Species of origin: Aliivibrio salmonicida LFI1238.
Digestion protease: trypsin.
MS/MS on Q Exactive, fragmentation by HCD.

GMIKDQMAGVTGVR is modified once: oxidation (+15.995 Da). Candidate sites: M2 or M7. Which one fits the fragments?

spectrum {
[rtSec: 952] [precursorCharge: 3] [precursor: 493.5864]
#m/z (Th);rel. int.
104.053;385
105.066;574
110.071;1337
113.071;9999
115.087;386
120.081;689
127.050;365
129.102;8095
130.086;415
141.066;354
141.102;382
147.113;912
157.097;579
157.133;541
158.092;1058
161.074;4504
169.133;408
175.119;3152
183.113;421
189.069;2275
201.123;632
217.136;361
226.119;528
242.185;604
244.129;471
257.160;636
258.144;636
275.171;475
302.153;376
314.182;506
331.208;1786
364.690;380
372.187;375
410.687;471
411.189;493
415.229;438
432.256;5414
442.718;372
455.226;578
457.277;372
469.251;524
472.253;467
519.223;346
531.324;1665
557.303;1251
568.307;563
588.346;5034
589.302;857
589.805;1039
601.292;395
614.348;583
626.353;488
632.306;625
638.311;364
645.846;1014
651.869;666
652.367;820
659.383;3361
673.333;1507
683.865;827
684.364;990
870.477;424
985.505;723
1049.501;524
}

So it is M7: GMIKDQM[Oxidation]AGVTGVR. For b2 at 189.069, y12^2 at 645.846 and b6 at 673.333, M7 gives a match and placement on M2 gives none.

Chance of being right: 0.99
Peak labels: y1 = 175.119, y3 = 331.208, y4 = 432.256, y5 = 531.324, y6 = 588.346, y7 = 659.383, y10 = 1049.501, y11^2 = 589.302, y12^2 = 645.846, b2 = 189.069, b3 = 302.153, b6 = 673.333, b7^2 = 410.687, y1-NH3 = 158.092, y2-NH3 = 257.160, y3-NH3 = 314.182, y4-NH3 = 415.229, y9-CH4SO = 870.477, y10-CH4SO = 985.505, y11-CH4SO^2 = 557.303, a2 = 161.074, prec-CH4SO^3 = 472.253, int(GV-CO) = 129.102, int(GV) = 157.097, int(VT-H2O) = 183.113, int(VT) = 201.123, int(IK) = 242.185, int(KD) = 244.129, int(GVT) = 258.144, int(KDQ) = 372.187, int(KDQM[Oxidation]) = 519.223, Imm-M = 104.053, b7^2 isotope = 411.189, y11^2 isotope = 589.805